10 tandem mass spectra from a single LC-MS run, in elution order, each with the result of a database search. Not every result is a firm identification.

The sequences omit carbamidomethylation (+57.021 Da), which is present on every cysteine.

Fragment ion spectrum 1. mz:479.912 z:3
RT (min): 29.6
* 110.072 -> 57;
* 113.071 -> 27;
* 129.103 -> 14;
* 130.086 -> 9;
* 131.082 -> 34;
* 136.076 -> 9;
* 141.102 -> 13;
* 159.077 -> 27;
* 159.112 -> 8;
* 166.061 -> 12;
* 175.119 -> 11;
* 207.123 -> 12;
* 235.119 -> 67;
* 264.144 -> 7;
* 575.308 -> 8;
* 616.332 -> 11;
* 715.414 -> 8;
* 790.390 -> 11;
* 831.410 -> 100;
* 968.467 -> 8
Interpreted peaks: none made
Top hit: unidentified

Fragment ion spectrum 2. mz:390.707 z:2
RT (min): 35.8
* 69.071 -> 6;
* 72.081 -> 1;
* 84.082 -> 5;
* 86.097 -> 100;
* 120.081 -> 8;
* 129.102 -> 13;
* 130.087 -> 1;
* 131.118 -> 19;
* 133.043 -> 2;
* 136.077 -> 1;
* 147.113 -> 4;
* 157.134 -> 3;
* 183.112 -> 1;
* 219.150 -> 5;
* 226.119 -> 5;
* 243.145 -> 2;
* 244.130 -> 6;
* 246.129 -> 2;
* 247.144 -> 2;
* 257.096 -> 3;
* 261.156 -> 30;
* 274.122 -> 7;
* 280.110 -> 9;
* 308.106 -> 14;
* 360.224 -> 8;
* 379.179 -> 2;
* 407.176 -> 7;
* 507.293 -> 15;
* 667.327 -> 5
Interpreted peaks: none made
Top hit: no confident match

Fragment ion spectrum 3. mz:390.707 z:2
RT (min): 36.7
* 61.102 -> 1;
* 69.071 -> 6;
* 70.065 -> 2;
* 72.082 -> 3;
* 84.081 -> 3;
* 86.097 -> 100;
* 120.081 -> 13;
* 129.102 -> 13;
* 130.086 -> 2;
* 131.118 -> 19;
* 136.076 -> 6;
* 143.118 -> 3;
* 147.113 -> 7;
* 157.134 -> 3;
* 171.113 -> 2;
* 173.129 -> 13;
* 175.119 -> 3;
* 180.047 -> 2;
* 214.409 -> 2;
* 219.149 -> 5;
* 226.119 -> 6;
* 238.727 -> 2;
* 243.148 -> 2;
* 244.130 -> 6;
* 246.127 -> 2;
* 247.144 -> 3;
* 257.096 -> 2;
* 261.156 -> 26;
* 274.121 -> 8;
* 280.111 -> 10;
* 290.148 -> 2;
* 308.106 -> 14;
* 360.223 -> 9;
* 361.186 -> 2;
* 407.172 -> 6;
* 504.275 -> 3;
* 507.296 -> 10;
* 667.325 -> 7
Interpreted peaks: none made
Top hit: no peptide assigned

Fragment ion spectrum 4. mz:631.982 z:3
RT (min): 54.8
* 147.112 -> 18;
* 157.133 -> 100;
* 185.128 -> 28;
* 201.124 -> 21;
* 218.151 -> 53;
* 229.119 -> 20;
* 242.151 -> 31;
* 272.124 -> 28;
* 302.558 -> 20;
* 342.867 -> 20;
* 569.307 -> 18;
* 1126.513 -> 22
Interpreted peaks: y1+ +K = 147.11, y2+ +A = 218.15, y5+ +HVD = 569.31, y11+ = 1126.51, b2+ +AL = 185.13, b3+ +G = 242.15, y2-NH3+ = 201.12, a2+ = 157.13, internal DI = 229.12, internal GVD = 272.12
Top hit: ALGVDIAQGQDDAAHVDAK, probability 0.90

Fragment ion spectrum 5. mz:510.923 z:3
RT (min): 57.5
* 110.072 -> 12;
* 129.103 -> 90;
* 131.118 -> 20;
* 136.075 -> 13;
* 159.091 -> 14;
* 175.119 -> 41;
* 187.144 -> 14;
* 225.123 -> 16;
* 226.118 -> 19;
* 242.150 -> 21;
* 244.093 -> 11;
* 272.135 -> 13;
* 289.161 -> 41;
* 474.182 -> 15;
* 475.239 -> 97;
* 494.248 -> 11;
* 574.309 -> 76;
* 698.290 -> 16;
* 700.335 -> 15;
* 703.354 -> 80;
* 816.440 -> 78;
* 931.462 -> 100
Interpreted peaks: y1+ +R = 175.12, y2+ +N = 289.16, y3+ +W = 475.24, y4+ +V = 574.31, y5+ +E = 703.35, y6+ +L = 816.44, y7+ +D = 931.46, b2+ +IQ = 242.15, y2-NH3+ = 272.14, y11-H2O++ = 700.34, b2-NH3+ = 225.12, internal QD = 244.09, internal DDKD = 474.18, imm(W) = 159.09
Top hit: IQDDKDLEVWNR, probability 0.99

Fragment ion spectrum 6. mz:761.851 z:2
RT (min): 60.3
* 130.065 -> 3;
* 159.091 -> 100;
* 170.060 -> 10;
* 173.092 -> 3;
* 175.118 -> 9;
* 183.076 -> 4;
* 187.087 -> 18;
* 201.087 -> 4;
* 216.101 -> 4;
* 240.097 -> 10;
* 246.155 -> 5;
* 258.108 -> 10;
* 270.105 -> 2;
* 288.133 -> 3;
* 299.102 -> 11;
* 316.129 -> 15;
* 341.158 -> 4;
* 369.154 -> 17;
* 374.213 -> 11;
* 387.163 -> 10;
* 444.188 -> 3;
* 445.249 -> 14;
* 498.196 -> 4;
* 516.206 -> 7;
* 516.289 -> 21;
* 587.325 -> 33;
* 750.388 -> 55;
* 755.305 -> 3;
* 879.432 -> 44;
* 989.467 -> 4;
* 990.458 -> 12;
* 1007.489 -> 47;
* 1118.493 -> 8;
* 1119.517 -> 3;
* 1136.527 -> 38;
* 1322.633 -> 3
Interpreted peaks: y1+ +R = 175.12, y2+ +A = 246.16, y3+ +Q = 374.21, y4+ +A = 445.25, y5+ +A = 516.29, y6+ +A = 587.33, y7+ +Y = 750.39, y8+ +E = 879.43, y9+ +Q = 1007.49, y10+ +E = 1136.53, b2+ +EA = 201.09, b3+ +W = 387.16, b4+ +E = 516.21, y9-H2O+ = 989.47, y9-NH3+ = 990.46, y10-NH3+ = 1119.52, b2-H2O+ = 183.08, b3-H2O+ = 369.15, b4-H2O+ = 498.20, b6-H2O+ = 755.31, a2+ = 173.09, internal EQ-H2O = 240.10, internal EQ = 258.11, internal WE-CO = 288.13, internal WE = 316.13, internal WEQ = 444.19, imm(W) = 159.09
Top hit: EAWEQEYAAAQAR, probability 0.99

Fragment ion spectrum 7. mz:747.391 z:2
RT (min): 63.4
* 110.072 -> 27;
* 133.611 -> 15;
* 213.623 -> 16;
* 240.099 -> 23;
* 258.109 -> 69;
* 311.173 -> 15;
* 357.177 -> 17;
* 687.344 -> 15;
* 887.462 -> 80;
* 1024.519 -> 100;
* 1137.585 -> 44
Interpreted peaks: y5+ = 687.34, y7+ +SL = 887.46, y8+ +H = 1024.52, y9+ +I = 1137.59, b2+ +EQ = 258.11, b3+ +V = 357.18, b2-H2O+ = 240.10, imm(H) = 110.07
Top hit: EQVIHSLVYSYR, probability 0.90

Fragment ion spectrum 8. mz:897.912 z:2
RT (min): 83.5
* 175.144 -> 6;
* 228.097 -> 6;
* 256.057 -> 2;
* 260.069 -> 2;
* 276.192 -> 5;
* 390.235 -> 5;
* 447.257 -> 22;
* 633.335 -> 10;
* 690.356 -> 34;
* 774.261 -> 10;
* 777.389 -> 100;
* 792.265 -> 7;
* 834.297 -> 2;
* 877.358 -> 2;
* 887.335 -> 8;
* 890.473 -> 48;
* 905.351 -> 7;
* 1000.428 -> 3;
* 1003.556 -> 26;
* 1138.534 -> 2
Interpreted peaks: none made
Top hit: unknown

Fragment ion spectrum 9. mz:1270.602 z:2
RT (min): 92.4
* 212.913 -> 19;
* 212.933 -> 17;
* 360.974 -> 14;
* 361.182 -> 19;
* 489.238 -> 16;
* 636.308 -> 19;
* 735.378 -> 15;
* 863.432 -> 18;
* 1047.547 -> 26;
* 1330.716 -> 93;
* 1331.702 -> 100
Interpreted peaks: y3+ +GER = 361.18, y4+ +Q = 489.24, y5+ +F = 636.31, y6+ +V = 735.38, y7+ +Q = 863.43, y9+ +AI = 1047.55, y12+ +PSV = 1330.72
Top hit: SETFTTADDNQPSVAIQVFQGER, probability 0.90

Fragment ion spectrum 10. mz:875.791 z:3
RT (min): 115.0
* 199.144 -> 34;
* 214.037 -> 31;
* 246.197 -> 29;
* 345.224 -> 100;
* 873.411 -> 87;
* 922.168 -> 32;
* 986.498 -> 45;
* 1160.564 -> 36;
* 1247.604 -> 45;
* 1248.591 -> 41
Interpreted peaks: y3+ +GIR = 345.22, y7+ = 873.41, y8+ +L = 986.50, y10+ +SS = 1160.56, y11+ +S = 1247.60, b2+ +VV = 199.14
Top hit: VVIAAAEAGIPAPAFSSSLSYYDGIR, probability 0.60

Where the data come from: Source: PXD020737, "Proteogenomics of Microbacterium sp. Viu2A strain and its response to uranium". Sampled organism(s): Microbacterium sp. Shotgun proteomics of the bacterium Microbacterium sp. Viu2A exposed to 10 µM uranyl nitrate versus an unexposed control. Cells were sampled 30 min, 4 h and 24 h after exposure, and proteins were identified against a database derived from the strain's complete genome. Proteins separated briefly by SDS-PAGE, excised as polyacrylamide bands, trypsin-digested; peptides analysed by nanoLC-MS/MS on a Q Exactive HF with a 180-min gradient. Sample details: strain: Viu2A. Peptides were produced with trypsin as the protease. Note that the instrument was Q Exactive HF.